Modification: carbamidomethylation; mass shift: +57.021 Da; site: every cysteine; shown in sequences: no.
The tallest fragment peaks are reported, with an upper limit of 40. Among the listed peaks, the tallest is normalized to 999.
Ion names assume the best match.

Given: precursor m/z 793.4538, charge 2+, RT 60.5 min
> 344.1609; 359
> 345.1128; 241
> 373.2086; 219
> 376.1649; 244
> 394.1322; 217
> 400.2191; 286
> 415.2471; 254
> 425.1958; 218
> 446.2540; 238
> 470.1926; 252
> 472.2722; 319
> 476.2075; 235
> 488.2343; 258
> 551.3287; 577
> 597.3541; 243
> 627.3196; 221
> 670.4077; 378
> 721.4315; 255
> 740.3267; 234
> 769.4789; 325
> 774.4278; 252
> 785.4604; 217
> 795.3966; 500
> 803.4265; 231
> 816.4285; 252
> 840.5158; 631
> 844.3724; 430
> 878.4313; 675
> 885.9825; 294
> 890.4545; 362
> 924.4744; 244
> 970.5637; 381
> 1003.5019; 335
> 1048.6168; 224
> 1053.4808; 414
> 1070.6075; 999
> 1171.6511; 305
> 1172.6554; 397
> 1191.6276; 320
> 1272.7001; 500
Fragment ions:
y4: 472.2722
y6: 670.4077
y7: 769.4789
y8: 840.5158
y10: 1070.6075
y11: 1171.6511
y11 isotope: 1172.6554
y12: 1272.7001
Candidates, best first:
1) SLLTTTEAVVVDLPK (99%)
Modifications: none
Molecular formula: C71H124N16O24
Calculated monoisotopic mass: 1584.8974 Da
Cleavages seen: 7 of 14
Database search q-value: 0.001
Neutral mass: 1584.893 Da
Termini: one end was not made by the enzyme
Residues the ladder does not order: S1-L3, T6-E7, D12-K15

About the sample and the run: Species: Arabidopsis thaliana. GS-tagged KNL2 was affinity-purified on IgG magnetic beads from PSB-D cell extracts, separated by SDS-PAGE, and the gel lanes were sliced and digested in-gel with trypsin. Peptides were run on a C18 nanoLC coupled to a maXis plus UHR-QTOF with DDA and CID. Proteins were proteolysed with trypsin. For these measurements the instrument was maXis.